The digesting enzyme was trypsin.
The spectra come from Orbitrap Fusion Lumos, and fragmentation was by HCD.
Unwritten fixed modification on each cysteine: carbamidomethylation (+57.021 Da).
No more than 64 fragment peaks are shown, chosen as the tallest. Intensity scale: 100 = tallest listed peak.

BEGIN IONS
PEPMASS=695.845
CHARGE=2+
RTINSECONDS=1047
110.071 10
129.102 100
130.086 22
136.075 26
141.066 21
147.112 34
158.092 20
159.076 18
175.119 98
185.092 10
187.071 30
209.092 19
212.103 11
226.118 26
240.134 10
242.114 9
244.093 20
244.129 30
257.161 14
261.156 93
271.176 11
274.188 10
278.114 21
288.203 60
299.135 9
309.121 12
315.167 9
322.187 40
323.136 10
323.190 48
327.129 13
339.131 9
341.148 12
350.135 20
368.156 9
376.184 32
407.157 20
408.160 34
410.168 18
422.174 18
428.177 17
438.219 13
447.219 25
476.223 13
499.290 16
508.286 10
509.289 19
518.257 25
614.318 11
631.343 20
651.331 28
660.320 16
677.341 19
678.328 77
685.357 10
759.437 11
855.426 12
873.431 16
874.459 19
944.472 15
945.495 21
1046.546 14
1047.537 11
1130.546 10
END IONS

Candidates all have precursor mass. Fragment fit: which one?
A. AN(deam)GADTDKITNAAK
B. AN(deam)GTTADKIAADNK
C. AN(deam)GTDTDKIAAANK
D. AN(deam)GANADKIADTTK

Final answer: B, AN(deam)GTTADKIAADNK.

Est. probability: 99%
Fragment assignments:
129.102	y_1-H2O
130.086	y_1-NH3
147.112	y_1
159.076	a_2
187.071	b_2
244.093	b_3
244.129	y_2-NH3
261.156	y_2
315.167	internal ADK
327.129	b_4-H2O
376.184	y_3
428.177	b_5-H2O
447.219	y_4
518.257	y_5
614.318	y_6-NH3
631.343	y_6
651.331	y_13-H2O^2
660.320	y_13^2
759.437	y_7
855.426	b_9-H2O
873.431	b_9
874.459	y_8
944.472	b_10
945.495	y_9
1046.546	y_10
1130.546	b_12